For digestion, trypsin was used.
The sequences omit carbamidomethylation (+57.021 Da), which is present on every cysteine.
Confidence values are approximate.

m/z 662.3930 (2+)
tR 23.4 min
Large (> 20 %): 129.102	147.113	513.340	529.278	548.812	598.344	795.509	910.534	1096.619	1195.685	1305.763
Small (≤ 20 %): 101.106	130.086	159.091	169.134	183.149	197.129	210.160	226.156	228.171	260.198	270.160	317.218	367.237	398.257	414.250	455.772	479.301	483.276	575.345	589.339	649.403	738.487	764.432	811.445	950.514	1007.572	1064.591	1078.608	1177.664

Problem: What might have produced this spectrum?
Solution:
1) KVWDGPKPVGIK | confident

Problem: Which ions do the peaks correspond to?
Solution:
a1: 101.106
y1-H2O: 129.102
y1-NH3: 130.086
y1: 147.113
Imm-W: 159.091
int. PV-CO: 169.134
int. PV: 197.129
b2-H2O: 210.160
int. PK: 226.156
b2: 228.171
y2: 260.198
y3: 317.218
int. PVGI: 367.237
y8 2+: 398.257
b3: 414.250
y9 2+: 455.772
int. PKPVG: 479.301
y5: 513.340
b4: 529.278
y10 2+: 548.812
b11 2+: 589.339
y11 2+: 598.344
y7: 738.487
y8: 795.509
b7: 811.445
y9: 910.534
b9: 1007.572
b10: 1064.591
y10-H2O: 1078.608
y10: 1096.619
b11: 1177.664
y11: 1195.685

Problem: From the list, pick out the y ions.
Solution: y1, y2, y3, y5, y7, y8, y9, y10 and y11.

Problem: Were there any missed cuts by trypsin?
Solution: 1 in total, after K1.

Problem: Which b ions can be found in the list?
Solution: b2, b3, b4, b7, b9, b10 and b11.

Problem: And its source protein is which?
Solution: Aldose 1-epimerase (SMACR_06055, A0A8S8ZMC0), residues 89 to 100.